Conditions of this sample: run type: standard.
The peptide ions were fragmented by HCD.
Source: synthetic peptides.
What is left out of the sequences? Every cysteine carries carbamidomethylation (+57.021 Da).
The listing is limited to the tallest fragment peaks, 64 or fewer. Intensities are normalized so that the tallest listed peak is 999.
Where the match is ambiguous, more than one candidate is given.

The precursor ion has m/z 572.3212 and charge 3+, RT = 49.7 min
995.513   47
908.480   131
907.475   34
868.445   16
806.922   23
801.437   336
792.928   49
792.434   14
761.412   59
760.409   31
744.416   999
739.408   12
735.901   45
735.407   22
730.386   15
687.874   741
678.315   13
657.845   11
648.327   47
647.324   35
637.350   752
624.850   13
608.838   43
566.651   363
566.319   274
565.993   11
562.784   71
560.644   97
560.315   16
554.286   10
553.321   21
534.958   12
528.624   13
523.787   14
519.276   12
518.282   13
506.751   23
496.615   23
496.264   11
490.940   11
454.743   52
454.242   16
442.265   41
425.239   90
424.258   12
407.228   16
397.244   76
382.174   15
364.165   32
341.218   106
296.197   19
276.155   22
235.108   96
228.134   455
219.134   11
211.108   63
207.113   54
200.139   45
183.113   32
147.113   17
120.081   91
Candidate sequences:
* LNLTGAVRVLCEIEK	very high
Intensity explained: 78% | Precursor neutral mass: 1713.942 Da
Peak labels: y1 at 147.113; a2 at 200.139; b2-NH3 at 211.108; b2 at 228.134; y2 at 276.155; b3 at 341.218; b4-H2O at 424.258; b4-NH3 at 425.239; b4 at 442.265; y13 3+ at 496.615; y4 at 518.282; y8 2+ at 523.787; parent-H2O 3+ at 566.319; parent-NH3 3+ at 566.651; y10 2+ at 608.838; y11 2+ at 637.350; y5 at 678.315; y12 2+ at 687.874; y13-H2O 2+ at 735.407; y13-NH3 2+ at 735.901; y13 2+ at 744.416; y14-H2O 2+ at 792.434; y14-NH3 2+ at 792.928; y14 2+ at 801.437